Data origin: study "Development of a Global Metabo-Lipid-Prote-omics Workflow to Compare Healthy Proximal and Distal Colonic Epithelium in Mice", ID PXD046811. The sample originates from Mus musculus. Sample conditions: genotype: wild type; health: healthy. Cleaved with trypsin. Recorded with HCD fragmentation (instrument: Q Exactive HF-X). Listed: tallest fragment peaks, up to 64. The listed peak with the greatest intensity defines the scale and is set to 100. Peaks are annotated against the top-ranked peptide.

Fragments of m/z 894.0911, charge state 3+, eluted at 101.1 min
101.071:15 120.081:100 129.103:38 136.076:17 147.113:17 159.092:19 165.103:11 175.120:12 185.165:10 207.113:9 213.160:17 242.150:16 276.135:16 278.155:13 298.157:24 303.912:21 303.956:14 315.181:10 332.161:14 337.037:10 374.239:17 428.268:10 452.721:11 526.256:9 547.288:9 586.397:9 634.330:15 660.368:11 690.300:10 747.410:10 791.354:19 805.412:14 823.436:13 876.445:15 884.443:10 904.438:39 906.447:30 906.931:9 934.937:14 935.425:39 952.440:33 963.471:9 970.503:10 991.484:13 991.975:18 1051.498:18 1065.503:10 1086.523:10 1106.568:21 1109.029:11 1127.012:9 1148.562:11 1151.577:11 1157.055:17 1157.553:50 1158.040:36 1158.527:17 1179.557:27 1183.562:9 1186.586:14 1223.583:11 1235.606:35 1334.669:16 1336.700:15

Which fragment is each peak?
101.071 -> imm Q | 120.081 -> imm F | 136.076 -> imm Y | 159.092 -> imm W | 175.120 -> y1 | 298.157 -> b2-NH3 | 315.181 -> b2 | 428.268 -> b3 | 547.288 -> y4 | 660.368 -> y5 | 791.354 -> b13^2 | 805.412 -> y6-H2O | 823.436 -> y6 | 952.440 -> y15^2 | 970.503 -> y7 | 1127.012 -> y18^2 | 1183.562 -> y19^2 | 1186.586 -> y9

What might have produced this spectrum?
WKISFDPQDTFESEFYLDEKR, probability 0.99

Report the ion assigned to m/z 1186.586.
m/z 1186.586, ion y9, the last 9 residues (SEFYLDEKR), charge 1+.

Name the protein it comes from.
Serine protease inhibitor A3K (Serpina3k, P07759), residues 216 to 236 (not unique: other genes encoding it, 1).

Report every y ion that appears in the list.
y1, y4, y5, y6, y7, y9, y15, y18 and y19.